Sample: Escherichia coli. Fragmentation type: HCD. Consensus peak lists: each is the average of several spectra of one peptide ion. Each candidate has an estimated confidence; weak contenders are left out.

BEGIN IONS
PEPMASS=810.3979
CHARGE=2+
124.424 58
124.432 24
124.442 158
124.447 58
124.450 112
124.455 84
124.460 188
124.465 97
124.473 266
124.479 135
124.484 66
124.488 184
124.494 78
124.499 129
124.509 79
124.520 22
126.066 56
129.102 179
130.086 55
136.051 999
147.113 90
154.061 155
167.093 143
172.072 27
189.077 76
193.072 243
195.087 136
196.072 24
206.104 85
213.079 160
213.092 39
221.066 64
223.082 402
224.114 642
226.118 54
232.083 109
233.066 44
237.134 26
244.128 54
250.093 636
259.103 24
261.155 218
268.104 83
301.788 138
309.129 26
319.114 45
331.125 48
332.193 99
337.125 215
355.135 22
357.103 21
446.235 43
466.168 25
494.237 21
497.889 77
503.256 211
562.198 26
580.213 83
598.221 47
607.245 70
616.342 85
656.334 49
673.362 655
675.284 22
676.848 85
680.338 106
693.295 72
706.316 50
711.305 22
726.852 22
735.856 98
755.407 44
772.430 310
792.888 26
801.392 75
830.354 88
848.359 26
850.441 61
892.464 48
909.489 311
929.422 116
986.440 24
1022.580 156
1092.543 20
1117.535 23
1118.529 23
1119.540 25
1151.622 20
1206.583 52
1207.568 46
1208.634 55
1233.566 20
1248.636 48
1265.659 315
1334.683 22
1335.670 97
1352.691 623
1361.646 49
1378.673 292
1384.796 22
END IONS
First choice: G[Oxidation]GHSGGEIHVGLGNANK - almost certain, 99%
Formula: C66H106N24O24
Explained intensity: 48%
Source protein: Cytosol non-specific dipeptidase (pepD, P15288)
Protein positions: 213-229
Protein's organism: Escherichia coli
Assigned peaks: y1-H2O = 129.10, y1-NH3 = 130.09, y1 = 147.11, internal-GH-CO = 167.09, internal-GN = 172.07, internal-GH = 195.09, internal-HV = 237.13, y2-NH3 = 244.13, b3-H2O = 250.09, y2 = 261.16, b3 = 268.10, internal-SGGE = 331.13, y3 = 332.19, b4-H2O = 337.13, b4 = 355.14, y4 = 446.24, y5 = 503.26, b7-H2O = 580.21, b7 = 598.22, y6 = 616.34, y7-NH3 = 656.33, y7 = 673.36, y14^2 = 676.85, b8-H2O = 693.30, b8 = 711.31, y8-NH3 = 755.41, y8 = 772.43, parent-H2O^2 = 801.39, b9-H2O = 830.35, b9 = 848.36, y9-NH3 = 892.46, y9 = 909.49, b10-H2O = 929.42, b11-H2O = 986.44, y10 = 1022.58, b12 = 1117.54, b12 M+1 = 1118.53, b12 M+2 = 1119.54, y11 = 1151.62, y12 = 1208.63, y13-NH3 = 1248.64, y13 = 1265.66, y14-H2O = 1334.68, y14-NH3 = 1335.67, y14 = 1352.69